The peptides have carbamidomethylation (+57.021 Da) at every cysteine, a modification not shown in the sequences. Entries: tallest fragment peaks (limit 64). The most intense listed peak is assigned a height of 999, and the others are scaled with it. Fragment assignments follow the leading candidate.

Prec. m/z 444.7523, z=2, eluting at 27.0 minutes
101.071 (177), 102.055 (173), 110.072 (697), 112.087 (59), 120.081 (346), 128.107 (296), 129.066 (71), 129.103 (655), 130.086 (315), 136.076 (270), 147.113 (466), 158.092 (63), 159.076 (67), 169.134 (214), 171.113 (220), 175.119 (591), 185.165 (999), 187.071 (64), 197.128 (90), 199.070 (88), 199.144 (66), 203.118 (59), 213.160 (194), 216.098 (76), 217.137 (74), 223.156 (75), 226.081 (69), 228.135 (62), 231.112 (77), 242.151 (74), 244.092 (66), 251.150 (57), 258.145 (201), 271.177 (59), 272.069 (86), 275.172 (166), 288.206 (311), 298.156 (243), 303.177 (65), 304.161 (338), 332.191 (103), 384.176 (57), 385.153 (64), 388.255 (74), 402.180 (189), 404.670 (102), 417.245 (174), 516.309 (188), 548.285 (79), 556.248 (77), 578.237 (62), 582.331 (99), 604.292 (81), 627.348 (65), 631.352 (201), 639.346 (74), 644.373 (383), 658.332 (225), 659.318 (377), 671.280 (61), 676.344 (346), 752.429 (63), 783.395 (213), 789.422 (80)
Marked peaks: 147.113: y1 +K, 275.172: y2 +Q, 388.255: y3 +L, 548.285: y4 +C, 676.344: y5 +Q, 789.422: y6 +I, 213.160: b2 +VI, 129.103: y1-H2O, 130.086: y1-NH3, 258.145: y2-NH3, 659.318: y5-NH3, 185.165: a2, 402.180: internal-IQC, 101.071: Imm-Q
Proposed sequence: VIQCLQK
Est. probability: 99%
Alternatives: none in contention
Modifications: only the fixed ones
Molecular formula: C38H69N11O11S
Calculated mass: 887.4899 Da
Bond coverage: 6 of 6
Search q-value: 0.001
Source protein: AFG1-like ATPase (AFG1L, Q8WV93)
Protein positions: 97-103
Order not fixed by the main ion series: none

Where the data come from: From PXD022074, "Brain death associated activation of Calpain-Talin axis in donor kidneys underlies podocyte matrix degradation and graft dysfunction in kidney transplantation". The sample is from Homo sapiens. Experimental condition: run type: fraction series; material: kidney cortex biopsy, pooled; fraction: gel slice 14. Digestion protease: trypsin. These spectra were measured on Q Exactive HF.